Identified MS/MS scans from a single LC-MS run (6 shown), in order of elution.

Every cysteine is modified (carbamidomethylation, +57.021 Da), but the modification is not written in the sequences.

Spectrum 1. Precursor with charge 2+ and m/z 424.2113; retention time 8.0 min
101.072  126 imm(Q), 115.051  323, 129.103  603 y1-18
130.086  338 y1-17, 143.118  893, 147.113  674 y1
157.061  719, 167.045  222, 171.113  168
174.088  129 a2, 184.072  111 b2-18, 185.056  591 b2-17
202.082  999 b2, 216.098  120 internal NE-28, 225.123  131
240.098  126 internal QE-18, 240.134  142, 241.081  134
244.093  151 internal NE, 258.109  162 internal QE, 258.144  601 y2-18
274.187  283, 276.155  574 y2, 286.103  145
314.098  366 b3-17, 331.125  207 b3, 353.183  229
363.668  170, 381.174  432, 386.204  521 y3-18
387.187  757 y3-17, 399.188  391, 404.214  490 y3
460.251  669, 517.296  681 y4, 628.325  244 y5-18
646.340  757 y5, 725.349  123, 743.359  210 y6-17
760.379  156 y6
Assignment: SNELQEK
Assignment confidence: 99%
Could also be: n/a
Protein: Leucine-rich repeat-containing protein DDB_G0290503 isoform X1 (LOC106569441, A0ABM3CUI0)

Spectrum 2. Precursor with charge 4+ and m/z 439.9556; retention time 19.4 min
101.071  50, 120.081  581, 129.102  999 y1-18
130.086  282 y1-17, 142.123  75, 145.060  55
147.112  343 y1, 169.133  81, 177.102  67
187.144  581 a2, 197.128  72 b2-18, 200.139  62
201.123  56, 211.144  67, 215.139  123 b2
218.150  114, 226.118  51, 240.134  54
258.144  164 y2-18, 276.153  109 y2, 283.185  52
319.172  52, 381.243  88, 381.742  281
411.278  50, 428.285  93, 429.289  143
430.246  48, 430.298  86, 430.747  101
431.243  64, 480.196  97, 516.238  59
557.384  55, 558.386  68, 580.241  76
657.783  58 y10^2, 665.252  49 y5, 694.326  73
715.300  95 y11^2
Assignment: LTLDDKYKDNCDEK
Assignment confidence: 90%
Could also be: n/a
Protein: Pyruvate kinase (pk, B5DGU1)

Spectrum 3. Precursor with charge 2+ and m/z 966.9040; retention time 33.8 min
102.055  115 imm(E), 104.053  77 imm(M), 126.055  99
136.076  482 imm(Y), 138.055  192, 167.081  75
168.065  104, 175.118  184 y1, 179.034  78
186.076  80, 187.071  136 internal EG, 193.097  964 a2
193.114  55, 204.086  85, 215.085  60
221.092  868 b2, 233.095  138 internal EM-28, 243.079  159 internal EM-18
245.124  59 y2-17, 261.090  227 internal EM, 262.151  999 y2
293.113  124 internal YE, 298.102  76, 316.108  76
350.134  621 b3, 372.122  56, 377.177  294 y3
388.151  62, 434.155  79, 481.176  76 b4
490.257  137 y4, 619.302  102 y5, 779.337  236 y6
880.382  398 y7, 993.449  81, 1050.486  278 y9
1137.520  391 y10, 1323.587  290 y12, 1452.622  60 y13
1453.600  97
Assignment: GYEMEGESGLTCEIDSR
Assignment confidence: 99%
Could also be: n/a
Protein: C4b-binding protein alpha chain-like isoform X1 (LOC106612146, A0ABM3FA09)

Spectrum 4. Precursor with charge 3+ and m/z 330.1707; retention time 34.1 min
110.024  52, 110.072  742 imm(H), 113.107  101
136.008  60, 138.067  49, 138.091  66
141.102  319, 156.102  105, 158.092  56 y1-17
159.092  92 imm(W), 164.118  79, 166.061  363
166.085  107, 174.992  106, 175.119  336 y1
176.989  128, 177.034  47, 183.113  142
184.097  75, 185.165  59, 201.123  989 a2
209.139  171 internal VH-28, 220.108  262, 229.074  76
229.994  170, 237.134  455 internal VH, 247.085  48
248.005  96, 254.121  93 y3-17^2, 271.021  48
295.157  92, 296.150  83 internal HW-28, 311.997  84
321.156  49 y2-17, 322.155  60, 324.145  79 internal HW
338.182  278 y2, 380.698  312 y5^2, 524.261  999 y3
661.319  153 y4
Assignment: DLVHWYR
Assignment confidence: 99%
Could also be: n/a
Protein: Plasma protease C1 inhibitor isoform X1 (LOC106609962, A0ABM3F5N5)

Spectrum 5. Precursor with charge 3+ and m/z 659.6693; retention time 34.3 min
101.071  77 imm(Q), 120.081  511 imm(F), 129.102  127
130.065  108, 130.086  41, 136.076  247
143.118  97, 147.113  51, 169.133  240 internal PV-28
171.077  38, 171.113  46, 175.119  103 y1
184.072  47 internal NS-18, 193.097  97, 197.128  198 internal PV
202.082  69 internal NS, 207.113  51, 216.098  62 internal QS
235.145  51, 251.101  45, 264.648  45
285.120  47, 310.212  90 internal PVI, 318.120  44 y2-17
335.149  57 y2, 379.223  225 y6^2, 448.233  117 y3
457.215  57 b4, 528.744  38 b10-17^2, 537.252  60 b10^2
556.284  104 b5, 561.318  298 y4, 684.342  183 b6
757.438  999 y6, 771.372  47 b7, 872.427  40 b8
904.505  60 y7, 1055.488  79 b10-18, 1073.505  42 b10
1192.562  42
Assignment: GRDQVQSTNSFPVIICR
Assignment confidence: 99%
Could also be: n/a
Protein: Ribonuclease-like 3 (LOC106604501, A0A1S3RS25)

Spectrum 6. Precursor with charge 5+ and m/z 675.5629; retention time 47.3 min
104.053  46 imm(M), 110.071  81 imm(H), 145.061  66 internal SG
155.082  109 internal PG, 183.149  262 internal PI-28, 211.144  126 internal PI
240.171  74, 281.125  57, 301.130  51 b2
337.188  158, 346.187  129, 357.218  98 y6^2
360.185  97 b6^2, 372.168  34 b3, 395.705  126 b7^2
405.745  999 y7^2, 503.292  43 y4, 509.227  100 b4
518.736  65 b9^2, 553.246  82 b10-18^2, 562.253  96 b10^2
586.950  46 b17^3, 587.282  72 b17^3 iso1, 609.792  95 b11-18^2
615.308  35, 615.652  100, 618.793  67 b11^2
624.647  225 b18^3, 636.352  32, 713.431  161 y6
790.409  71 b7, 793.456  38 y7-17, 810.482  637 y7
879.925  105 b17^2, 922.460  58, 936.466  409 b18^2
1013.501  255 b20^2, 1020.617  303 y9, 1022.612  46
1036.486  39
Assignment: HYAHPIAMDSLLTGHGGLPGISGAPLPPIQTVR
Assignment confidence: 90%
Could also be: n/a
Protein: Alpha-2-macroglobulin isoform X1 (LOC106612536, A0ABM3FAW8)

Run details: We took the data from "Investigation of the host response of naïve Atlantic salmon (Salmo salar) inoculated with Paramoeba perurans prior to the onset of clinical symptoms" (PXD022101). Organism of origin: Salmo salar. Sample details: material: blood serum. Digested with trypsin. Tandem mass spectra were obtained on Q Exactive by means of HCD fragmentation.